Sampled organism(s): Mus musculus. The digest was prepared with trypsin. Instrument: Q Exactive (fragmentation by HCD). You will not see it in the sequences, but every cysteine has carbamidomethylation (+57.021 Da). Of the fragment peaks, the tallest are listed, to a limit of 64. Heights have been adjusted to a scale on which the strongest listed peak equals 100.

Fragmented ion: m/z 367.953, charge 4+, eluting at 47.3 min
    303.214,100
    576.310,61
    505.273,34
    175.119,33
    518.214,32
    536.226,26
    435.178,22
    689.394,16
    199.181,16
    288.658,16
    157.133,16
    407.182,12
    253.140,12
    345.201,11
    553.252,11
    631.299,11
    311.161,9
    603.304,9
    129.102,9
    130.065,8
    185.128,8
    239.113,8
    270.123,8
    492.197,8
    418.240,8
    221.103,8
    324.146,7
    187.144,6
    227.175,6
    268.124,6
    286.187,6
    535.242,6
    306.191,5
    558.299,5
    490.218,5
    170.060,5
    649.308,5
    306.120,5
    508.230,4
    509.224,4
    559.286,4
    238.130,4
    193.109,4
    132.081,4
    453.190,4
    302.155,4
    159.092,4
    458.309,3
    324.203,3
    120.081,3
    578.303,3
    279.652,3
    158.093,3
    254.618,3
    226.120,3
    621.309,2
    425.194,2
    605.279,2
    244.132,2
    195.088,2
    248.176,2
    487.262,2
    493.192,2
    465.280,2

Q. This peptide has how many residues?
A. Number of residues: 12.

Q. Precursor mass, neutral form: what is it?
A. Take the m/z, subtract 1.00728, multiply what remains by 4, and you get 1467.783 Da.

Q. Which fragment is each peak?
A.
- 175.12: y1+ +R
- 303.21: y2+ +K
- 418.24: y3+ +D
- 505.27: y4+ +S
- 253.14: y4++
- 576.31: y5+ +A
- 288.66: y5++
- 689.39: y6+ +L
- 345.20: y6++
- 453.19: b3+ +EWH
- 158.09: y1-NH3+
- 286.19: y2-NH3+
- 487.26: y4-H2O+
- 244.13: y4-H2O++
- 558.30: y5-H2O+
- 559.29: y5-NH3+
- 279.65: y5-H2O++
- 435.18: b3-H2O+
- 536.23: b4-H2O+
- 649.31: b5-H2O+
- 425.19: a3+
- 157.13: internal LA-CO
- 185.13: internal LA
- 199.18: internal II-CO
- 221.10: internal HT-H2O
- 227.18: internal II
- 239.11: internal HT
- 324.15: internal WH
- 465.28: internal HTII
- 159.09: imm W

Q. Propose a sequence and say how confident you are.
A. EWHTIILASDKR
Certainty: secure
Not ruled out: none found

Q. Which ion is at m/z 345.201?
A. The ion at m/z 345.201 is y6++, corresponding to the last 6 residues (LASDKR), charge 2+.

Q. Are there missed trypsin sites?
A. Uncut after K11; total 1.

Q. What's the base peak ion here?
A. The signal at m/z 303.214 is annotated y2+: the last 2 residues (KR), charge 1+.

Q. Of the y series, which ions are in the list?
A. y1, y2, y3, y4, y5 and y6.